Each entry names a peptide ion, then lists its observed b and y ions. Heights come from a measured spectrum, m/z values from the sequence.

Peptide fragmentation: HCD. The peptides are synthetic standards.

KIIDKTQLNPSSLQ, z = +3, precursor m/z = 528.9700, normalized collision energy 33
147.0764	100	y1+
242.1863	4	b2+
260.1605	10	y2+
347.1925	1	y3+
355.2704	5	b3+
414.2529	1	b7++
470.2973	4	b4+
470.7949	2	b8++
527.8164	8	b9++
531.2773	1	y5+
576.3428	3	b10++
598.3923	1	b5+
619.8588	4	b11++
663.3748	9	b12++
719.9169	2	b13++
827.4985	1	b7+
940.5826	2	b8+
1054.6255	6	b9+

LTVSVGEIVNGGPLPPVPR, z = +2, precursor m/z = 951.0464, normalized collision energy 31
175.1190	13	y1+
215.1390	12	b2+
272.1717	42	y2+
314.2074	3	b3+
401.2395	10	b4+
565.3456	100	y5+
775.4825	17	y7+
832.5040	20	y8+
889.5254	33	y9+
1003.5684	51	y10+
1102.6367	56	y11+
1215.7208	27	y12+
1344.7634	10	y13+
1401.7849	57	y14+
1500.8533	5	y15+
1587.8854	4	y16+

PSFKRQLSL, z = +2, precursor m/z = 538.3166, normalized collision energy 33
132.1019	28	y1+
185.0921	24	b2+
219.1339	30	y2+
429.2532	25	b7++
446.2742	26	y7++
472.7693	39	b8++
489.7902	46	y8++
616.3777	34	y5+
744.4727	29	y6+
857.4992	18	b7+
891.5411	82	y7+
978.5731	100	y8+